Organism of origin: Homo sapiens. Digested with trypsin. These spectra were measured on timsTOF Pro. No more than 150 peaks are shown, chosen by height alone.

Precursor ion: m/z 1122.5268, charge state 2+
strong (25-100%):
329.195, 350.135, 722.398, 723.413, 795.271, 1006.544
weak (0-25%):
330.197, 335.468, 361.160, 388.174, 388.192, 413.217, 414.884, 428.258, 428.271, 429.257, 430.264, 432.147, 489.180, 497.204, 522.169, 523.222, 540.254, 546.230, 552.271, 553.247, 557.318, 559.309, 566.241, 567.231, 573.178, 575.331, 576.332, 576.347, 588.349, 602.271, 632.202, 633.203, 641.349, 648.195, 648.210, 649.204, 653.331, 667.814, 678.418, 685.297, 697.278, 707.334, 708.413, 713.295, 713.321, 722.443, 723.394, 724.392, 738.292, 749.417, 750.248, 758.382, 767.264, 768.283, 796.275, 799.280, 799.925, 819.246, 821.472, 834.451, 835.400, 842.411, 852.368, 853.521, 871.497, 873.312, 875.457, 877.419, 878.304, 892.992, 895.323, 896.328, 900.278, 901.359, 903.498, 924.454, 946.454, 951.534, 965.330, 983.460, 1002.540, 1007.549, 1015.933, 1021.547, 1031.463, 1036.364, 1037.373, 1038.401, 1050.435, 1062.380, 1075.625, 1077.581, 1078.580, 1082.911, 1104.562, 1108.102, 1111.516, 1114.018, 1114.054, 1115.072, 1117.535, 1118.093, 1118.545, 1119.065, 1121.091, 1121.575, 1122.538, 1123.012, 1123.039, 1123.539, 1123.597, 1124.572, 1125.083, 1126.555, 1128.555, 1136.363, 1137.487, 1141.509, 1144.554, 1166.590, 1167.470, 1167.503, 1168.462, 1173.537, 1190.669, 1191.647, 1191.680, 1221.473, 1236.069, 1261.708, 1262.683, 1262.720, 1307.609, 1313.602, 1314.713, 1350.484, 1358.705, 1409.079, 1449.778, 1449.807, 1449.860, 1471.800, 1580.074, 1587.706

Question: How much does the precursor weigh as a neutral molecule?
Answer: The value is 2243.039 Da, the product of (m/z − 1.00728) and 2.

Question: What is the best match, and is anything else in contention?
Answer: YDAFC[+47.9847]FTSALAGQVFFVPGR
Probability: 0.90

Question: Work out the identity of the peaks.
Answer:
- y3, 329.195
- y3+i, 330.197
- b3, 350.135
- y4, 428.258
- b4, 497.204
- y5, 575.331
- y5+i, 576.332
- b5, 648.195
- y6, 722.398
- b6, 795.271
- b6+i, 796.275
- y7, 821.472
- b7-H2O, 878.304
- b7, 896.328
- b8-H2O, 965.330
- y9, 1006.544
- y9+i, 1007.549
- b9-H2O, 1036.364
- b9-H2O+i, 1037.373
- y10, 1077.581
- y10+i, 1078.580
- p-NH3^2, 1114.018
- b10, 1167.470
- y11, 1190.669
- y12, 1261.708
- y12+i, 1262.720
- y14, 1449.778

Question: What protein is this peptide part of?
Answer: Hyaluronan and proteoglycan link protein 2 (HAPLN2, Q9GZV7), residues 236 to 255.